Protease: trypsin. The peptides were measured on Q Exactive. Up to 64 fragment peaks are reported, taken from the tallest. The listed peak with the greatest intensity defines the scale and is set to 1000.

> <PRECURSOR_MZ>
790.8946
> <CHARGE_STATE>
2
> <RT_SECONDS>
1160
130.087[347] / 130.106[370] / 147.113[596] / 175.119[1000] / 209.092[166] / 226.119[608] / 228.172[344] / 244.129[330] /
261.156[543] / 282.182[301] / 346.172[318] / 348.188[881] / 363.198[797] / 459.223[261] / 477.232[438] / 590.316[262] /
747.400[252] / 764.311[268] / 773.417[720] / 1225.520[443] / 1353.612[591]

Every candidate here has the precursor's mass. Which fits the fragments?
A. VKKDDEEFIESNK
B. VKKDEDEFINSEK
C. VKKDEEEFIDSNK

Answer: A (VKKDDEEFIESNK). Matched b and y ion counts: 8 for A, 6 for B and 6 for C.

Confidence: confident
Fragment annotation: 130.087 y(1)-NH3+; 147.113 y(1)+; 228.172 b(2)+; 244.129 y(2)-NH3+; 261.156 y(2)+; 348.188 y(3)+; 459.223 y(4)-H2O+; 477.232 y(4)+; 590.316 y(5)+; 1225.520 y(10)+; 1353.612 y(11)+